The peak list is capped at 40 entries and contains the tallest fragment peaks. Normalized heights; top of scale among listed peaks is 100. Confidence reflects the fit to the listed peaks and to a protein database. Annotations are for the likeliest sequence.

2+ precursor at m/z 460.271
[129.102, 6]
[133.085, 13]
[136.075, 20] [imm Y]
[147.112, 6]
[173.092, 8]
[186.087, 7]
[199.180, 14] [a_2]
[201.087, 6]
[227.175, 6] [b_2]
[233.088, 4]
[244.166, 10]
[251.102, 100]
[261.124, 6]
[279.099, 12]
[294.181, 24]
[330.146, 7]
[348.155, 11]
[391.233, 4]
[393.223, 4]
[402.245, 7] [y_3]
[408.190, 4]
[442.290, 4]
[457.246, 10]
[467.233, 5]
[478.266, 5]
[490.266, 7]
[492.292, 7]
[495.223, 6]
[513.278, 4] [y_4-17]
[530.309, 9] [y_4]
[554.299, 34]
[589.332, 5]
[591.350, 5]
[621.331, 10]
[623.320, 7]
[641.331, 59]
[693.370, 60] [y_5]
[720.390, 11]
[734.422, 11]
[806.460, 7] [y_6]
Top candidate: LLYQLNR
Estimated probability: 95%
Molecular formula: C42H70N12O11
Calculated monoisotopic mass: 918.5287 Da
Species: Drosophila melanogaster
Residues the ladder does not order: L5-R7
Apparently also in the isolation window: AEELSFPK/2 at m/z 460.74, with 147.11 y_1 | 201.09 b_2 | 244.17 y_2 | 391.23 y_3 | 478.27 y_4 | 591.35 y_5 | 720.39 y_6

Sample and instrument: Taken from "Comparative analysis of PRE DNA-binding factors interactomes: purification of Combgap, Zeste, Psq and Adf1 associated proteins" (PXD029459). The sample was taken from Drosophila melanogaster. Proteolysis was carried out with trypsin. The experiment used Orbitrap Fusion Lumos as its mass spectrometer.